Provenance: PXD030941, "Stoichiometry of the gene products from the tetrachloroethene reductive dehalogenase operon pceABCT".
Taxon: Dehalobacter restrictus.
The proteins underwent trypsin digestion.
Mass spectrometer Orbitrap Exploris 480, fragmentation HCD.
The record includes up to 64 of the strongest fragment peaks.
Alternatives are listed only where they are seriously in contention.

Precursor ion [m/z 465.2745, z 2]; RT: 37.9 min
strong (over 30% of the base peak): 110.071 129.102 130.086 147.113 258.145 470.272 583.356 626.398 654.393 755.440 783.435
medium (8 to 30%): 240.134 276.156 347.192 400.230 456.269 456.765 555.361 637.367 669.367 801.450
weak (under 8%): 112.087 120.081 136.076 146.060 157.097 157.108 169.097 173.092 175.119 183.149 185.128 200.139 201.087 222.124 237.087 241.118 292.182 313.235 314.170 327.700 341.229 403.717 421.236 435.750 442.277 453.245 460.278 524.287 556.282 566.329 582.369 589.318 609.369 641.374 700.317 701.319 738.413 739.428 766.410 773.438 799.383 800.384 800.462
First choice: RAIELAEK [0.99]
Chemical formula: C40H72N12O13
Theoretical neutral mass: 928.5342 Da
Precursor error: +0.3 ppm
Matched intensity: 81%
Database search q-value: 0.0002
Organism: Dehalobacter restrictus
Precursor neutral mass: 928.534 Da
Order not fixed by the main ion series: A2-I3
Fragment assignments: 147.11 is y1, 276.16 is y2, 347.19 is y3, 460.28 is y4, 589.32 is y5, 773.44 is y7, 341.23 is b3, 470.27 is b4, 583.36 is b5, 292.18 is b5(2+), 654.39 is b6, 327.70 is b6(2+), 783.44 is b7, 129.10 is y1-H2O, 130.09 is y1-NH3, 258.15 is y2-H2O, 453.25 is b4-NH3, 566.33 is b5-NH3, 637.37 is b6-NH3, 766.41 is b7-NH3, 313.24 is a3, 442.28 is a4, 555.36 is a5, 626.40 is a6, 755.44 is a7, 456.27 is parent-H2O(2+), 456.77 is parent-NH3(2+), 173.09 is internal AE-CO, 185.13 is internal AI, 201.09 is internal AE, 314.17 is internal AIE, 112.09 is imm. R-NH3